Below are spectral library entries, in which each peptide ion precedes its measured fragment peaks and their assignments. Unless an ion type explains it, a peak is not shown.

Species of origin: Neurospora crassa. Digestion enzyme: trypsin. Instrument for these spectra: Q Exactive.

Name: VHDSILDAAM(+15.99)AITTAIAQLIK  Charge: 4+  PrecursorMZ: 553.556
(1140.5280; 12) b11,
(1069.4890; 8) b10,
(958.5840; 31) y9,
(922.4570; 28) b9,
(904.4490; 8) b9-H2O,
(857.5410; 32) y8,
(851.4220; 39) b8,
(780.3970; 42) b7,
(756.4930; 27) y7,
(685.4650; 57) y6,
(665.3630; 24) b6,
(572.3790; 100) y5,
(534.2680; 51) b5-H2O,
(501.3410; 27) y4,
(484.3140; 11) y4-NH3,
(453.2100; 12) HDSI internal,
(439.1930; 43) b4,
(426.2710; 23) IAQL internal,
(426.2210; 17) b8++,
(421.1850; 26) b4-H2O,
(405.1430; 23) DAAM(+15.99) internal,
(373.2820; 31) y3,
(361.1560; 12) AAM(+15.99)A internal,
(352.1620; 26) b3,
(332.1640; 10) M(+15.99)AI internal,
(313.1880; 75) IAQ internal,
(290.1170; 38) AAM(+15.99) internal,
(260.1970; 40) y2,
(258.1080; 9) DAA internal,
(253.0930; 10) HD internal,
(242.1500; 9) QL internal,
(237.1360; 57) b2,
(229.1190; 28) LD internal,
(219.0800; 51) AM(+15.99) internal,
(215.1400; 9) IT internal,
(209.1400; 9) a2,
(200.1030; 53) AQ internal,
(191.0860; 23) AM(+15.99)-CO internal,
(187.0710; 10) DA internal,
(185.1300; 26) AI internal,
(157.1340; 37) AI-CO internal,
(147.1130; 62) y1,
(130.0870; 39) y1-NH3,
(129.1030; 37) y1-H2O,
(110.0720; 31) imm H,
(101.0720; 11) imm Q
Probability: 99%

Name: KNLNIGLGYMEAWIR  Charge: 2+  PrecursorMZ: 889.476
(1535.7950; 14) y13,
(1422.7200; 28) y12,
(1308.6840; 30) y11,
(1195.5980; 100) y10,
(1138.5811; 16) y9,
(1025.4890; 61) y8,
(968.4590; 10) y7,
(674.3710; 15) y5,
(583.3620; 13) b5,
(555.3610; 16) a5,
(545.3240; 20) y4,
(453.2480; 28) b4-NH3,
(356.2290; 20) b3,
(339.2040; 10) b3-NH3,
(338.2200; 14) b3-H2O,
(243.1480; 17) b2,
(228.1350; 40) GLG internal,
(226.1190; 25) b2-NH3,
(175.1190; 49) y1,
(159.0920; 24) imm W,
(136.0760; 21) imm Y
Probability: 99%

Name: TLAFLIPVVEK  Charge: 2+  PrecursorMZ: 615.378
(1015.6200; 6) y9,
(944.5850; 5) y8,
(797.5150; 8) y7,
(684.4320; 12) y6,
(571.3470; 62) y5,
(553.3370; 2) y5-H2O,
(425.2380; 11) PVVE internal,
(415.2350; 3) b4-H2O,
(409.2820; 3) IPVV internal,
(375.2250; 16) y3,
(332.1980; 18) LAF internal,
(310.2130; 4) IPV internal,
(296.1970; 14) PVV internal,
(286.1770; 17) b3,
(276.1550; 7) y2,
(268.1670; 3) b3-H2O,
(261.1600; 5) FL internal,
(258.1450; 6) y2-H2O,
(229.1180; 3) VE internal,
(227.1760; 4) LI internal,
(219.1130; 13) AF internal,
(215.1400; 48) b2,
(211.1450; 4) IP internal,
(201.1240; 3) VE-CO internal,
(199.1810; 10) LI-CO internal,
(197.1290; 18) b2-H2O,
(191.1190; 9) AF-CO internal,
(187.1450; 100) a2,
(183.1500; 4) IP-CO internal,
(147.1130; 7) y1,
(130.0870; 3) y1-NH3,
(129.1030; 11) y1-H2O,
(120.0810; 23) imm F
Probability: 99%

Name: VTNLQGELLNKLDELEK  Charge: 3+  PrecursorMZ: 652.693
(1400.7590; 15) y12,
(1214.7040; 14) y10,
(1101.6121; 24) y9,
(988.5360; 29) y8,
(874.4990; 17) y7,
(764.9160; 13) y13++,
(756.4090; 21) y13-NH3++,
(755.9060; 11) y13-H2O++,
(746.3930; 29) y6,
(700.8900; 16) y12++,
(633.3080; 24) y5,
(518.2830; 17) y4,
(389.2410; 18) y3,
(329.1820; 19) TNL internal,
(315.1670; 21) b3,
(315.1310; 14) QGE internal,
(300.1570; 14) GEL internal,
(297.1560; 26) b3-H2O,
(276.1570; 23) y2,
(258.1450; 34) y2-H2O,
(201.1240; 43) b2,
(183.1130; 41) b2-H2O,
(173.1290; 82) a2,
(147.1130; 56) y1,
(130.0870; 41) y1-NH3,
(129.1030; 100) y1-H2O,
(102.0560; 24) imm E,
(101.0720; 43) imm Q
Probability: 99%